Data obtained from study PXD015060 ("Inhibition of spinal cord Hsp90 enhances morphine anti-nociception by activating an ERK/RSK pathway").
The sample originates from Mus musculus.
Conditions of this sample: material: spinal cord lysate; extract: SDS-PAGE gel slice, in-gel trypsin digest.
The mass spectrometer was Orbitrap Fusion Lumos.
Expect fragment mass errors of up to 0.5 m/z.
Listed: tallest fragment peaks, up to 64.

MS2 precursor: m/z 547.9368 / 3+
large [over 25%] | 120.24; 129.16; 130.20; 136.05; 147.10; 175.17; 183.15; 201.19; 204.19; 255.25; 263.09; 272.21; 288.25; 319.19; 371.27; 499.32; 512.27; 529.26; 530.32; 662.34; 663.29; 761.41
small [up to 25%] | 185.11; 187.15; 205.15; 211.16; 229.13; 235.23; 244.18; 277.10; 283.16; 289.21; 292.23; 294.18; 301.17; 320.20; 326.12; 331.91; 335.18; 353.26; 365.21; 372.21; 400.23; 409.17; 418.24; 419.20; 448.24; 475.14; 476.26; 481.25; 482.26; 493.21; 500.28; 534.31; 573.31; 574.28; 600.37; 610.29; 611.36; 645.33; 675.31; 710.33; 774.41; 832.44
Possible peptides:
  DM(+15.99)ETIGFAVYQVPR | near certain
Modified residues: oxidation on M2; Monoisotopic mass: 1640.7868 Da; Precursor mass error: +1.1 ppm; Backbone bonds with an ion: 9 of 13; Observed mass: 1640.789 Da
Peaks accounted for: {"120.24": "immonium F", "136.05": "immonium Y", "175.17": "y1", "263.09": "b2", "272.21": "y2", "353.26": "y3-H2O", "371.27": "y3", "475.14": "b4-H2O", "493.21": "b4", "499.32": "y4", "500.28": "y4 13C", "645.33": "y5-NH3 or b6-H2O", "662.34": "y5", "761.41": "y6", "832.44": "y7"}